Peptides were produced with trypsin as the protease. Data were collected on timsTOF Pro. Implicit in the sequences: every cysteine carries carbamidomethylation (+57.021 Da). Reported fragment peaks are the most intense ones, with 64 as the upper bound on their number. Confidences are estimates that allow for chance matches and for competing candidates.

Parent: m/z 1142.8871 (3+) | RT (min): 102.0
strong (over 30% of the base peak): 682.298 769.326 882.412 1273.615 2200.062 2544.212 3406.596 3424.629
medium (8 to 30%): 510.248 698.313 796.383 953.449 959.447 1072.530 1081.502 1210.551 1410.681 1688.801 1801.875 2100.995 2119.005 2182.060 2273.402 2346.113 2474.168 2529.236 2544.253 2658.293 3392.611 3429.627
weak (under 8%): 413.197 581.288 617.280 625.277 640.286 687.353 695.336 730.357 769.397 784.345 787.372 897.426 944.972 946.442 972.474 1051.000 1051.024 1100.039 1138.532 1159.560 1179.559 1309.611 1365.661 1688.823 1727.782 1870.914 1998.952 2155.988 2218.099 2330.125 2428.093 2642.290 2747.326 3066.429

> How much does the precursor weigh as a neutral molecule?
3425.639 Da. Working: subtract the proton mass 1.00728 from the m/z, then multiply by 3.

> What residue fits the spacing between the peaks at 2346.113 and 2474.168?
They sit 128.055 apart, and that matches glutamine (Q) (residue mass 128.059).

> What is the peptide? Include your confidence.
VPDTPANTYISITGEEISQTVEQAISGDFMGR (0.98)

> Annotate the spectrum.
413.197 -> b4 | 510.248 -> b5 | 581.288 -> b6 | 625.277 -> y5 | 682.298 -> y6 | 695.336 -> b7 | 769.326 -> y7 | 796.383 -> b8 | 882.412 -> y8 | 953.449 -> y9 | 959.447 -> b9 | 1072.530 -> b10 | 1081.502 -> y10 | 1159.560 -> b11 | 1210.551 -> y11 | 1309.611 -> y12 | 1410.681 -> y13 | 1688.801 -> b16 | 1801.875 -> b17 | 1870.914 -> b18-H2O | 1998.952 -> b19-H2O | 2100.995 -> b20-NH3 | 2200.062 -> b21-NH3 | 2346.113 -> b22 | 2474.168 -> b23 | 2658.293 -> b25

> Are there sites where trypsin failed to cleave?
No.